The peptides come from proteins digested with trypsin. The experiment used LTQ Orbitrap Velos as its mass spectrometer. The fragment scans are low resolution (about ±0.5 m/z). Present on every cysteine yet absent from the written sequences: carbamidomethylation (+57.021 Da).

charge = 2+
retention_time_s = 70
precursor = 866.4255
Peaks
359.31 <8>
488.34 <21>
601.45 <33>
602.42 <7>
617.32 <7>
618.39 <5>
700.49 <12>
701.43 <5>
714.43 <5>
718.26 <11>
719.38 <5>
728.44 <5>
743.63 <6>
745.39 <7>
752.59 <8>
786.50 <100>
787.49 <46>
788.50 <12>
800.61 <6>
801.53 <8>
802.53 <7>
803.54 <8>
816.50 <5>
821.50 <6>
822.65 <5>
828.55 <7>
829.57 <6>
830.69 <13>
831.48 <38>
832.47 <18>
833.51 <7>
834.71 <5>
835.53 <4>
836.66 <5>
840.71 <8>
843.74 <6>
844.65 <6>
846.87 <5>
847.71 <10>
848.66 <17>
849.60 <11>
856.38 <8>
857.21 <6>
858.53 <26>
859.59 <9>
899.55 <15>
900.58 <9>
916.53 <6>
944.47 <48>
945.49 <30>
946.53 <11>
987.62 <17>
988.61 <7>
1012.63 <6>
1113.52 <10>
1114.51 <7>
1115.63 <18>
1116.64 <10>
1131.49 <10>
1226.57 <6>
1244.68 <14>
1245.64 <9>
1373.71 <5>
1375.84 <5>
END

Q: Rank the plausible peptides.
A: LDQMEQEGTVLEALR 99%

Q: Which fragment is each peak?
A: 359.31 = y3, 601.45 = y5, 700.49 = y6, 801.53 = y7, 858.53 = y8, 987.62 = y9, 1115.63 = y10, 1375.84 = y12, 752.59 = y13²⁺, 617.32 = b5, 745.39 = b6, 1131.49 = b10, 1373.71 = b12, 728.44 = b6-NH3, 856.38 = b7-H2O, 1113.52 = b10-H2O, 488.34 = y4 or b4, 1244.68 = y11 or b11, 602.42 = y5 M+1, 701.43 = y6 M+1, 859.59 = y8 M+1, 988.61 = y9 M+1, 1116.64 = y10 M+1

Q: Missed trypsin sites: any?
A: Zero missed sites.